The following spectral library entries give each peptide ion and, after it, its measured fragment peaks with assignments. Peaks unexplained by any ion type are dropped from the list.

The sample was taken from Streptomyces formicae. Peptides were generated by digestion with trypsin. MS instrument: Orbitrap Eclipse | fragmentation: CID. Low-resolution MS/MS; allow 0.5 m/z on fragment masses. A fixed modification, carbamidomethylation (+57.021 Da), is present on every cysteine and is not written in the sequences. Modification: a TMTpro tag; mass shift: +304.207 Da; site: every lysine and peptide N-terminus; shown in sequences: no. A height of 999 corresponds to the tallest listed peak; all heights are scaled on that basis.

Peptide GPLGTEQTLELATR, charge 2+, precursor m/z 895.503
362.2 216 b1
460.2 276 y4
544.4 175 a3
589.3 83 y5
629.5 188 b4
702.6 112 y6 or a5
730.5 128 b5
803.5 123 y7
859.5 293 b6
860.6 154 b6 M+1
886.6 666 precursor-H2O^2
914.6 244 y8-NH3
915.5 123 y8-NH3 M+1
931.6 289 y8
932.4 87 y8 M+1
987.5 242 b7
1060.6 280 y9
1061.7 151 y9 M+1
1088.6 209 b8
1161.6 272 y10
1201.7 137 b9 or y11-NH3
1218.7 771 y11
1314.7 143 y12-NH3
1330.8 509 b10
1428.9 999 y13
1429.8 322 y13 M+1
1443.8 206 b11
1514.8 124 b12
1615.9 243 b13
Conf.: confident